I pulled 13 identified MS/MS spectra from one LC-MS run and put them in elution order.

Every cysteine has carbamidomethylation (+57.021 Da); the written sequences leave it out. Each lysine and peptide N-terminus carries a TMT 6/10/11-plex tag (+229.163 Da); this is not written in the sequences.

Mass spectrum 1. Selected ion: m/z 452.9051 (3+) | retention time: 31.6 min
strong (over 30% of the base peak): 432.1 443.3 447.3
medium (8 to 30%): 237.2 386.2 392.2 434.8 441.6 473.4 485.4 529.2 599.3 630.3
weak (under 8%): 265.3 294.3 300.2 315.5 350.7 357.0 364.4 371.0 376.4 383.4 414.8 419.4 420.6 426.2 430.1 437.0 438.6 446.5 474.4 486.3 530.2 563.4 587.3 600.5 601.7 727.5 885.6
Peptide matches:
- VGVNQTHCGR (prob. 99%)
Chemical formula: C52[13C]4H94N19[15N]O17S
Calculated mass: 1355.6931 Da
Precursor mass error: +0.3 ppm
From protein: inosine/xanthosine triphosphatase (PAPYR_5373, A0ABQ8UHY1)
Measured neutral mass: 1355.693 Da
Ion assignments: [(386.2, "b2"), (392.2, "y3"), (414.8, "b6(2+)"), (447.3, "prec-18(3+)"), (485.4, "b3"), (529.2, "y4"), (530.2, "y4 13C"), (563.4, "b8(2+)"), (599.3, "b4"), (630.3, "y5"), (727.5, "b5")]

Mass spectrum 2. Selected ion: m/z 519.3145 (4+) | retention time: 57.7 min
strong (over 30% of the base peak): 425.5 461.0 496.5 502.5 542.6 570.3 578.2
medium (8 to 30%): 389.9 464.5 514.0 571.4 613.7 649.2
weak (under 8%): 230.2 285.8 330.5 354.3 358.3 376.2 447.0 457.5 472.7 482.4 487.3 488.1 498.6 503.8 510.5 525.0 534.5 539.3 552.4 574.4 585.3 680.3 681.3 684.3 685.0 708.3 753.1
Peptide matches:
- HDGPAAAAAGVKPPK (prob. 99%)
Chemical formula: C85[13C]12H159N22[15N]3O24
Calculated mass: 2073.2303 Da
Precursor mass error: -0.7 ppm
From protein: X-ray repair cross-complementing protein 5 (PAPYR_6894, A0ABQ8UHH6)
Measured neutral mass: 2073.229 Da
Ion assignments: [(358.3, "y1-18"), (376.2, "y1"), (389.9, "b6(2+)"), (425.5, "b7(2+)"), (461.0, "b8(2+)"), (464.5, "y4(2+)"), (482.4, "b2"), (496.5, "b9(2+)"), (502.5, "b12(3+)"), (514.0, "y5(2+)"), (525.0, "b10(2+)"), (539.3, "b3"), (542.6, "y6(2+)"), (552.4, "y3-18"), (570.3, "y3"), (571.4, "y3 13C"), (574.4, "b11(2+)"), (578.2, "y7(2+)"), (613.7, "y8(2+)"), (649.2, "y9(2+)"), (753.1, "b12(2+)")]

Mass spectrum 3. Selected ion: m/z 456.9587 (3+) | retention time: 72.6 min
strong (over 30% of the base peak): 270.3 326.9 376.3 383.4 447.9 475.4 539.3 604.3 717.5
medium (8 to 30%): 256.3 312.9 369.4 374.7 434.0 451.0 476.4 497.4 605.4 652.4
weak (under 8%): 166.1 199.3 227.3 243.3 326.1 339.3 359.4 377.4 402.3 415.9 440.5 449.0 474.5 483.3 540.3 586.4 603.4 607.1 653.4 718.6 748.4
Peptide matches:
- ATHLLEVK (prob. 99%)
Chemical formula: C57[13C]8H111N13[15N]2O16
Calculated mass: 1367.8542 Da
Precursor mass error: +0.0 ppm
From protein: Ribosomal protein L19 (PAPYR_10548, A0ABQ8U7J0)
Measured neutral mass: 1367.854 Da
Ion assignments: [(270.3, "b3(2+)"), (326.9, "b4(2+)"), (359.4, "y4(2+)"), (376.3, "y1"), (377.4, "y1 13C"), (383.4, "b5(2+)"), (402.3, "b2"), (415.9, "y5(2+)"), (447.9, "b6(2+)"), (451.0, "prec-18(3+)"), (475.4, "y2"), (476.4, "y2 13C"), (497.4, "b7(2+)"), (539.3, "b3"), (540.3, "b3 13C"), (586.4, "y3-18"), (604.3, "y3"), (605.4, "y3 13C"), (652.4, "b4"), (653.4, "b4 13C"), (717.5, "y4"), (718.6, "y4 13C")]

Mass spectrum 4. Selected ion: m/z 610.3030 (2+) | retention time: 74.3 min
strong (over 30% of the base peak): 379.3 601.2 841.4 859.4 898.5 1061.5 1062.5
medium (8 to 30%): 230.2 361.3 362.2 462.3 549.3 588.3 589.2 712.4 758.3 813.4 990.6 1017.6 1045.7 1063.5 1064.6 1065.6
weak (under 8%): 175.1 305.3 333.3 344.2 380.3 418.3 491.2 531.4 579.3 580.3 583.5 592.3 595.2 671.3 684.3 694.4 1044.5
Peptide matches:
- MTSYEGFR (prob. 99%)
Chemical formula: C51[13C]4H83N12[15N]O16S
Calculated mass: 1218.5906 Da
Precursor mass error: +0.7 ppm
From protein: GPI anchored protein (PAPYR_1979, A0ABQ8UQH4)
Measured neutral mass: 1218.591 Da
Ion assignments: [(175.1, "y1"), (305.3, "y2-17"), (333.3, "a1"), (361.3, "b1"), (379.3, "y3"), (380.3, "y3 13C"), (462.3, "b2"), (491.2, "y4-17"), (531.4, "b3-18"), (549.3, "b3"), (601.2, "prec-18(2+)"), (671.3, "y5"), (684.3, "a4"), (694.4, "b4-18"), (712.4, "b4"), (758.3, "y6"), (813.4, "a5"), (841.4, "b5"), (859.4, "y7"), (898.5, "b6"), (1045.7, "b7")]

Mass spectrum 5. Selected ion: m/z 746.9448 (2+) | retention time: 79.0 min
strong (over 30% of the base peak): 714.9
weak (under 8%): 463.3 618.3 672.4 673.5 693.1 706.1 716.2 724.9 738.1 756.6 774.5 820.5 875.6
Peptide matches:
- M(ox)QITTPISK (prob. 90%)
Chemical formula: C60[13C]8H119N13[15N]2O19S
Calculated mass: 1491.8736 Da
Precursor mass error: +0.9 ppm
From protein: Integral membrane protein (PAPYR_6444, A0ABQ8UJP0)
Measured neutral mass: 1491.875 Da
Ion assignments: [(463.3, "y2"), (673.5, "y4"), (820.5, "b5"), (875.6, "y6")]

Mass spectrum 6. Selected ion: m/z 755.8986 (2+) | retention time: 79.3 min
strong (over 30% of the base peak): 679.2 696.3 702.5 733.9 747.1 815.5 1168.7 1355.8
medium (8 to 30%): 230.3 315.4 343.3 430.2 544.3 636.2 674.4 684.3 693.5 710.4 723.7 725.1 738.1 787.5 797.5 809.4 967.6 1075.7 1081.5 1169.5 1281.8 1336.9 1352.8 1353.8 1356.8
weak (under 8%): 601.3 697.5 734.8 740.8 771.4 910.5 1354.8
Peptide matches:
- LSNGTIPYCTR (prob. 99%)
Chemical formula: C62[13C]4H108N17[15N]O20S
Calculated mass: 1509.7813 Da
Precursor mass error: +0.9 ppm
From protein: Pre-mRNA-processing factor 17 (PAPYR_11508, A0ABQ8U971)
Measured neutral mass: 1509.783 Da
Ion assignments: [(315.4, "a1"), (343.3, "b1"), (430.2, "b2"), (544.3, "b3"), (601.3, "b4"), (674.4, "a5"), (679.2, "y5-17"), (684.3, "b5-18"), (696.3, "y5"), (697.5, "y5 13C"), (702.5, "b5"), (747.1, "prec-18(2+)"), (787.5, "a6"), (797.5, "b6-18"), (809.4, "y6"), (815.5, "b6"), (910.5, "y7"), (967.6, "y8"), (1075.7, "b8"), (1081.5, "y9"), (1168.7, "y10"), (1169.5, "y10 13C"), (1336.9, "b10")]

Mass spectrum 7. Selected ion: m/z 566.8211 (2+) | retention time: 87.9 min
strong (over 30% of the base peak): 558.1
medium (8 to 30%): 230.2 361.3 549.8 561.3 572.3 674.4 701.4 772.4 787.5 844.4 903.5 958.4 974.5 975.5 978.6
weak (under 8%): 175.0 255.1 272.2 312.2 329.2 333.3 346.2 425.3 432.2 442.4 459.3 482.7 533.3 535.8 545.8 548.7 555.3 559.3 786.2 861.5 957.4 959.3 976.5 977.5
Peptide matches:
- MAELLGNR (prob. 99%)
Chemical formula: C45[13C]4H86N13[15N]O14S
Calculated mass: 1131.6273 Da
Precursor mass error: +0.3 ppm
From protein: Divalent Anion:Na+ Symporter (PAPYR_5273, A0ABQ8UK20)
Measured neutral mass: 1131.628 Da
Ion assignments: [(175.0, "y1"), (230.2, "y4(2+)"), (272.2, "y2-17"), (329.2, "y3-17"), (333.3, "a1"), (346.2, "y3"), (361.3, "b1"), (432.2, "b2"), (459.3, "y4"), (533.3, "a3"), (555.3, "y5-17"), (558.1, "prec-18(2+)"), (561.3, "b3"), (572.3, "y5"), (674.4, "b4"), (701.4, "y6"), (772.4, "y7"), (787.5, "b5"), (844.4, "b6"), (958.4, "b7"), (959.3, "b7 13C")]

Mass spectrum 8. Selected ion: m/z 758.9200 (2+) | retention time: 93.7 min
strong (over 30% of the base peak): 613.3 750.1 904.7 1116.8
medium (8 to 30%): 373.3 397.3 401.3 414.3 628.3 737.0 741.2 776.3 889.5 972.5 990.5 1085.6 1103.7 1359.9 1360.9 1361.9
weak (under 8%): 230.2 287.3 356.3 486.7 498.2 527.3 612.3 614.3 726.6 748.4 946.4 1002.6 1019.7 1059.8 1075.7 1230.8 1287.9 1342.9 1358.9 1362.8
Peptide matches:
- GNPDYLTLPAAR (prob. 99%)
Chemical formula: C65[13C]4H110N17[15N]O20
Calculated mass: 1515.8248 Da
Precursor mass error: +0.4 ppm
From protein: Uncharacterized protein (PAPYR_4159, A0ABQ8UP12)
Measured neutral mass: 1515.825 Da
Ion assignments: [(287.3, "b1"), (373.3, "a2"), (397.3, "y4-17"), (401.3, "b2"), (414.3, "y4"), (498.2, "b3"), (527.3, "y5"), (613.3, "b4"), (614.3, "b4 13C"), (628.3, "y6"), (741.2, "y7"), (748.4, "a5"), (750.1, "prec-18(2+)"), (776.3, "b5"), (889.5, "b6"), (904.7, "y8"), (972.5, "b7-18"), (990.5, "b7"), (1002.6, "y9-17"), (1019.7, "y9"), (1075.7, "a8"), (1085.6, "b8-18"), (1103.7, "b8"), (1116.8, "y10"), (1230.8, "y11"), (1342.9, "b11")]

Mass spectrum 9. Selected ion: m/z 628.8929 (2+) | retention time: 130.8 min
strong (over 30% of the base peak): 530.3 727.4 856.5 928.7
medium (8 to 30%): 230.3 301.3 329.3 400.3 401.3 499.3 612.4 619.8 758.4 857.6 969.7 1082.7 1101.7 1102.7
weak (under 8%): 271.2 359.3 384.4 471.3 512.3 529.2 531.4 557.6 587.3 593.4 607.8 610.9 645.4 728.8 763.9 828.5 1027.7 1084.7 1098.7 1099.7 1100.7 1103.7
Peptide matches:
- VAVIDELLR (prob. 99%)
Chemical formula: C54[13C]4H102N13[15N]O16
Calculated mass: 1255.7703 Da
Precursor mass error: +0.8 ppm
From protein: N-terminal acetyltransferase A complex auxiliary subunit NAA15 (PAPYR_9584, A0ABQ8UAQ7)
Measured neutral mass: 1255.771 Da
Ion assignments: [(271.2, "y2-17"), (301.3, "a1"), (329.3, "b1"), (384.4, "y3-17"), (400.3, "b2"), (401.3, "y3"), (471.3, "a3"), (499.3, "b3"), (512.3, "y4-18"), (530.3, "y4"), (531.4, "y4 13C"), (612.4, "b4"), (619.8, "prec-18(2+)"), (645.4, "y5"), (727.4, "b5"), (758.4, "y6"), (828.5, "a6"), (856.5, "b6"), (928.7, "y8"), (969.7, "b7"), (1082.7, "b8")]

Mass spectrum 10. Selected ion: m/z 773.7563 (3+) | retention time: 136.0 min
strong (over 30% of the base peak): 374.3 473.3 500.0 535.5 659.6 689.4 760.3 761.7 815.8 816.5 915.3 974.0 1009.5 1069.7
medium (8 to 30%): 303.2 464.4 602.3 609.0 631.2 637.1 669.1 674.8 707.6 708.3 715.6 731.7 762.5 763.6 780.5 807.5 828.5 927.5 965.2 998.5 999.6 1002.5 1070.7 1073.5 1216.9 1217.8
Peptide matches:
- TLLVGDVAAFTNQASEVAQR (prob. 99%)
Chemical formula: C98[13C]4H168N27[15N]O33
Calculated mass: 2318.2433 Da
Precursor mass error: +1.6 ppm
From protein: ODAD1 central coiled coil region domain-containing protein (PAPYR_2210, A0ABQ8UTX8)
Measured neutral mass: 2318.247 Da
Ion assignments: [(303.2, "y2"), (374.3, "y3"), (464.4, "b7(2+)"), (473.3, "y4"), (500.0, "b8(2+)"), (535.5, "b9(2+)"), (602.3, "y5"), (609.0, "b10(2+)"), (659.6, "b11(2+)"), (689.4, "y6"), (707.6, "b12-18(2+)"), (760.3, "y7"), (780.5, "b13(2+)"), (815.8, "b14(2+)"), (828.5, "b6"), (915.3, "b16-18(2+)"), (927.5, "b7"), (998.5, "b8"), (1002.5, "y9"), (1009.5, "b18(2+)"), (1069.7, "b9"), (1070.7, "b9 13C"), (1073.5, "b19(2+)")]

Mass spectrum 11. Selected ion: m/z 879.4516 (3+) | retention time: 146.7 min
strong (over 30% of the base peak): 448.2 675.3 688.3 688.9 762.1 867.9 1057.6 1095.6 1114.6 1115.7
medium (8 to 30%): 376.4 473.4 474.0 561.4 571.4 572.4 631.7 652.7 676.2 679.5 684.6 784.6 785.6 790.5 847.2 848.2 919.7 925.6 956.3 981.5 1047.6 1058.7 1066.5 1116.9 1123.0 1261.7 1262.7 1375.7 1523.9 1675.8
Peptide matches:
- AQALAYAEEQAFGPDGINICLR (prob. 90%)
Chemical formula: C113[13C]4H183N30[15N]O36S
Calculated mass: 2635.3267 Da
Precursor mass error: +2.4 ppm
From protein: Exportin-T (PAPYR_693, A0ABQ8UU86)
Measured neutral mass: 2635.333 Da
Ion assignments: [(448.2, "y3"), (561.4, "y4"), (631.7, "y11(2+)"), (675.3, "y5"), (676.2, "y5 13C"), (679.5, "b11-18(2+)"), (684.6, "b5"), (688.3, "b11(2+)"), (762.1, "b12(2+)"), (790.5, "b13(2+)"), (981.5, "b17(2+)"), (1047.6, "b8"), (1057.6, "y9"), (1114.6, "y10"), (1115.7, "y10 13C"), (1261.7, "y11"), (1262.7, "y11 13C"), (1375.7, "b11")]

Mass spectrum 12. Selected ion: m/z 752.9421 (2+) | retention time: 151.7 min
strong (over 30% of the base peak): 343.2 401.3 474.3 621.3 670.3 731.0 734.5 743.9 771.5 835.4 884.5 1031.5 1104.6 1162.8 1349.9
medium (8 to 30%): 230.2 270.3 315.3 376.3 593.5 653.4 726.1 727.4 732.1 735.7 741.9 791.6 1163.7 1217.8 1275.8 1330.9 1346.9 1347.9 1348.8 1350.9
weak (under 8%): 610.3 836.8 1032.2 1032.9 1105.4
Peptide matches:
- IMFITPGDLLR (prob. 99%)
Chemical formula: C67[13C]4H118N15[15N]O17S
Calculated mass: 1503.8686 Da
Precursor mass error: +0.7 ppm
From protein: Ribosome-binding protein 1 (PAPYR_9433, A0ABQ8UE16)
Measured neutral mass: 1503.870 Da
Ion assignments: [(270.3, "y2-18"), (315.3, "a1"), (343.2, "b1"), (401.3, "y3"), (474.3, "b2"), (593.5, "a3"), (621.3, "b3"), (653.4, "y6-17"), (670.3, "y6"), (734.5, "b4"), (735.7, "b4 13C"), (743.9, "prec-18(2+)"), (771.5, "y7"), (835.4, "b5"), (884.5, "y8"), (1031.5, "y9"), (1104.6, "b8"), (1105.4, "b8 13C"), (1162.8, "y10"), (1163.7, "y10 13C"), (1217.8, "b9"), (1330.9, "b10")]

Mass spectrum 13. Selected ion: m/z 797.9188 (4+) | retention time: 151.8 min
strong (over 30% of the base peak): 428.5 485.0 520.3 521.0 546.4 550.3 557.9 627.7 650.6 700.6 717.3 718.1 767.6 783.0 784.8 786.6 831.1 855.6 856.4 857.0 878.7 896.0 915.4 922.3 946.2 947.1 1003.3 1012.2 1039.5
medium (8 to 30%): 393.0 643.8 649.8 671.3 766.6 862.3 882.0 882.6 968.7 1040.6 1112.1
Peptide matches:
- GEAIALAIAQMTEQVM(ox)ATCDHGVVAK (prob. 90%)
Chemical formula: C130[13C]8H232N34[15N]2O43S3
Calculated mass: 3187.6445 Da
Precursor mass error: +0.5 ppm
From protein: Centromere/microtubule-binding protein cbf5 (PAPYR_3224, A0ABQ8UN45)
Measured neutral mass: 3187.646 Da
Ion assignments: [(393.0, "b6(2+)"), (546.4, "y3"), (643.8, "y10(2+)"), (671.3, "b5"), (766.6, "b6-18"), (831.1, "y13(2+)"), (855.6, "b7"), (878.7, "b15(2+)"), (946.2, "y15(2+)"), (968.7, "b8"), (1039.5, "b9"), (1040.6, "b9 13C")]

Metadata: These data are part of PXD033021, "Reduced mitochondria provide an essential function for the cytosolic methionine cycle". Sample from Paratrimastix pyriformis. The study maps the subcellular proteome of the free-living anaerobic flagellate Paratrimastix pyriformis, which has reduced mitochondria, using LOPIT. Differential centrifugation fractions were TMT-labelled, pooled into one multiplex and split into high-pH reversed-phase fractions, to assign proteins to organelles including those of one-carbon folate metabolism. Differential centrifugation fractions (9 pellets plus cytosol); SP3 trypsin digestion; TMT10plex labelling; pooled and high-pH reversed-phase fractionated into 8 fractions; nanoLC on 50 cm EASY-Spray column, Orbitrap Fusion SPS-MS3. Conditions of this sample: material: cells; tmt channels: differential centrifugation subcellular fractions (LOPIT). Proteolysis: trypsin. MS/MS on Orbitrap Fusion, fragmentation by CID. Expect fragment mass errors of up to 0.5 m/z.